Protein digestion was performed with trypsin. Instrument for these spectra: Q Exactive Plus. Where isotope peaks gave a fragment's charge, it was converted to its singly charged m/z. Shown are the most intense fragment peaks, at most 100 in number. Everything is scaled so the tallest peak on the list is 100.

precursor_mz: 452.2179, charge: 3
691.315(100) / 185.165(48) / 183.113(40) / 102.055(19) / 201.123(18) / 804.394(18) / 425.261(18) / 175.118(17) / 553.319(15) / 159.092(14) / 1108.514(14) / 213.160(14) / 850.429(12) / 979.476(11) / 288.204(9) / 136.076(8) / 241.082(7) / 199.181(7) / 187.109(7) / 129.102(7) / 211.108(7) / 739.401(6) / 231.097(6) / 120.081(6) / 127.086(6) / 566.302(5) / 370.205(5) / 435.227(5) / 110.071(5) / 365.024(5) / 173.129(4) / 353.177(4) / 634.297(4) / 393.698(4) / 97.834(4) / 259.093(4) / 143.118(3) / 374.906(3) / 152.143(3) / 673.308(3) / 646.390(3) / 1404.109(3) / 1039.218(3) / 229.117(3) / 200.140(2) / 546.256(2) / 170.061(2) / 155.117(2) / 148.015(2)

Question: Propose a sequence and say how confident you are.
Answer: EVEEEWQHLR, very strong, 99%

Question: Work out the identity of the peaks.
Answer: [(102.055, "a1"), (201.123, "a2"), (425.261, "y3"), (175.118, "y1"), (553.319, "y4"), (159.092, "imm(W)"), (1108.514, "y8-H2O"), (850.429, "y6-H2O"), (979.476, "y7-H2O"), (288.204, "y2"), (211.108, "b2-H2O"), (739.401, "y5"), (370.205, "y5^2"), (110.071, "imm(H)"), (229.117, "b2")]

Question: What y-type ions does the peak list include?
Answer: y1, y2, y3, y4 and y5.

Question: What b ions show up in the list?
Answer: b2.